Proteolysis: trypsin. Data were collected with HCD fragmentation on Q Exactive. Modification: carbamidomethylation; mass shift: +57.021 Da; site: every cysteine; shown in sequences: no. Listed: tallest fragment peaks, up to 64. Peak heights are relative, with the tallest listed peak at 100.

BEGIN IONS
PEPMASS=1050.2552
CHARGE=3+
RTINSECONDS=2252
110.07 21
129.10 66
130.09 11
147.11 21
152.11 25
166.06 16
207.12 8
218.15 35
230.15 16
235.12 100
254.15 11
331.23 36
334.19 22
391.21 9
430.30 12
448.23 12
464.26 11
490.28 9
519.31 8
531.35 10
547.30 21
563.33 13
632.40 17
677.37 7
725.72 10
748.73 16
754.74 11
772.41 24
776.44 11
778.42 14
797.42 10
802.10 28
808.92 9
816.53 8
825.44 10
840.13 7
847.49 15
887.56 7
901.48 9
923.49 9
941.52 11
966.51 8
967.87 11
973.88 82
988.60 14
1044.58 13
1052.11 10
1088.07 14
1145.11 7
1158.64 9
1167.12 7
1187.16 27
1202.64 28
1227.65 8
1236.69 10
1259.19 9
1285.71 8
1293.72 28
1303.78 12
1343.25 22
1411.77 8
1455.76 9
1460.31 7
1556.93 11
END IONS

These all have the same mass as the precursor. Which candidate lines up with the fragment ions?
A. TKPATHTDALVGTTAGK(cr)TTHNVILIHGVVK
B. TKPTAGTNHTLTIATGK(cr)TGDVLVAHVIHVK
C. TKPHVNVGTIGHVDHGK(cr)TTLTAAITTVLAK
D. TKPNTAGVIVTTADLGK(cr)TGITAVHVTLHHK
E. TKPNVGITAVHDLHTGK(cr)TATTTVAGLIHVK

Candidate C.

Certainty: 99%
Identified fragments: PH internal (235.12); y28+++ (973.88); y1-H2O+ (129.10); y3+ (331.23); y2+ (218.15); y25++ (1293.72); b23++ (1202.64); y23++ (1187.16); y26++ (1343.25); PHV internal (334.19); Imm-H (110.07); y1+ (147.11); PHVNV internal (547.30); y6+ (632.40); b2+ (230.15); y16++ (847.49); y10+ (988.60); p-NH3+++ (1044.58); b5+ (563.33); PHVN internal (448.23); y4+ (430.30); y13+ (1303.78); y1-NH3+ (130.09); y27+++ (941.52); GK(cr) internal (254.15); y15+ (1556.93); b7+ (776.44); b4+ (464.26); y5+ (531.35); y24++ (1236.69); b16++ (825.44); y22++ (1158.64); b17++ (923.49); HGK(cr) internal (391.21); b24++ (1259.19); b14+ (1455.76); y8+ (816.53); PH-CO internal (207.12); y27++ (1411.77); b22++ (1167.12); y28++ (1460.31); b6+ (677.37); y9+ (887.56)